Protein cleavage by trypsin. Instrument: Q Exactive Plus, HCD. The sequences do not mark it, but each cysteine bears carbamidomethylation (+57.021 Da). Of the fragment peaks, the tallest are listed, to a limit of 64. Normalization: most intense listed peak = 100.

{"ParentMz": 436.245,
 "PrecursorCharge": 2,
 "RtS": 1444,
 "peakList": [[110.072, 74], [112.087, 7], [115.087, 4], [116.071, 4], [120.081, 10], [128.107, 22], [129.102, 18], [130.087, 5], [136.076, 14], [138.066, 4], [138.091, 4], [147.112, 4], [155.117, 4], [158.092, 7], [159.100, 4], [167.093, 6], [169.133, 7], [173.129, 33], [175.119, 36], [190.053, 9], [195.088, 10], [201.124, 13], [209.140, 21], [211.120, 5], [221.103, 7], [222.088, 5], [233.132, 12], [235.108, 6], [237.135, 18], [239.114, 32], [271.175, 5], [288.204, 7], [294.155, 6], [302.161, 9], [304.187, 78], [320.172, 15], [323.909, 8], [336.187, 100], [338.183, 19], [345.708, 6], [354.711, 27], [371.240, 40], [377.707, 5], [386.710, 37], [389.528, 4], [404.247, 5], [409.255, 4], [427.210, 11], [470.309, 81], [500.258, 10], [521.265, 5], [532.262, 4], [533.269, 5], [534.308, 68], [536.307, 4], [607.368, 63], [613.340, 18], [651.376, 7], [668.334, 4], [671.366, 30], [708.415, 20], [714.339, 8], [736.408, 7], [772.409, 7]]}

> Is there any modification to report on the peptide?
Yes, this peptide has oxidation on M5.

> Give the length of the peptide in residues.
7 residues in total.

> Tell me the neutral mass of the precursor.
The calculation (m/z − 1.00728) × 2 returns 870.475 Da.

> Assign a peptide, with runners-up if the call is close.
VTHVM[Oxidation]IR - 98%

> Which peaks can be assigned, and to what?
y1 (175.119); y2 (288.204); y4 (534.308); y5 (671.366); y5(2+) (336.187); y6 (772.409); y6(2+) (386.710); b2 (201.124); b3 (338.183); y1-NH3 (158.092); y2-NH3 (271.175); y3-CH4SO (371.240); y4-CH4SO (470.309); y5-CH4SO (607.368); y5-CH4SO(2+) (304.187); y6-CH4SO (708.415); y6-CH4SO(2+) (354.711); y6-H2O(2+) (377.707); b3-H2O (320.172); a2 (173.129); prec-CH4SO(2+) (404.247); internal HV-CO (209.140); internal TH-CO (211.120); internal TH-H2O (221.103); internal HV (237.135); internal TH (239.114); imm(H) (110.072); imm(R-NH3) (112.087)